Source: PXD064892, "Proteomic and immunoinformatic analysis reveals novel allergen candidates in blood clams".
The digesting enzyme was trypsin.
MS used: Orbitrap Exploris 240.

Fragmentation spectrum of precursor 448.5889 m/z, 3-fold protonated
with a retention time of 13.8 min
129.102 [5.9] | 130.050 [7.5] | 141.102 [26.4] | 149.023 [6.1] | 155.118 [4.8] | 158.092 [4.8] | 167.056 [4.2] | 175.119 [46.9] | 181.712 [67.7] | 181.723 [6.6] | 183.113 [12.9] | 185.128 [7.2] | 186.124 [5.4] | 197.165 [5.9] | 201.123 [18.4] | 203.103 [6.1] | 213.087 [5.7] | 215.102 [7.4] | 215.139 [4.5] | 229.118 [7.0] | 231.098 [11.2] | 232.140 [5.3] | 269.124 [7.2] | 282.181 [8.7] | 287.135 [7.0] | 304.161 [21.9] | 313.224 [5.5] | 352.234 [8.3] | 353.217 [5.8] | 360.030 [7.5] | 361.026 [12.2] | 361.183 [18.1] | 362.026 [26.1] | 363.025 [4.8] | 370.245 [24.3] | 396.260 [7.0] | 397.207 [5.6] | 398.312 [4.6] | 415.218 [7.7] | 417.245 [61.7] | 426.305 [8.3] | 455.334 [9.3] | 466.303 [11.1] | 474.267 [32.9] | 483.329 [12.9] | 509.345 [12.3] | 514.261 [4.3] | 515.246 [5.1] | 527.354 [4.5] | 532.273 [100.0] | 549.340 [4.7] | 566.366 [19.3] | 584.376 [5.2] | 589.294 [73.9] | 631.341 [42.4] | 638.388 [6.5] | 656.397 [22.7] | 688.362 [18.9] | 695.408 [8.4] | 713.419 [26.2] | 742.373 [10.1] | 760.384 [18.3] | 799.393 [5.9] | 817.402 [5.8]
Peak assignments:
532.273,y(4)
417.245,y(3)
175.119,y(1)
631.341,y(5)
141.102,b(2)-H2O 2+
713.419,b(6)
370.245,b(3)
304.161,y(2)
566.366,b(5)-H2O
201.123,internal EV-CO
760.384,y(6)
483.329,b(4)
231.098,internal TE
466.303,b(4)-NH3
742.373,y(6)-H2O
455.334,a(4)
282.181,b(2)-NH3
695.408,b(6)-H2O
352.234,b(3)-H2O
415.218,internal AITE
215.102,internal VD
185.128,internal LA
287.135,y(2)-NH3
229.118,internal EV
203.103,internal TE-CO
353.217,b(3)-NH3
213.087,internal TE-H2O
186.124,b(1)
584.376,b(5)
515.246,y(4)-NH3
158.092,y(1)-NH3
215.139,internal IT
514.261,y(4)-H2O
Call: [Carbamidomethyl]-KLAITEVDLER
Match probability: 70%
Other contenders: K[Carbamidomethyl]LAITEVDLER (prob. 5%)
Observed mass: 1342.745 Da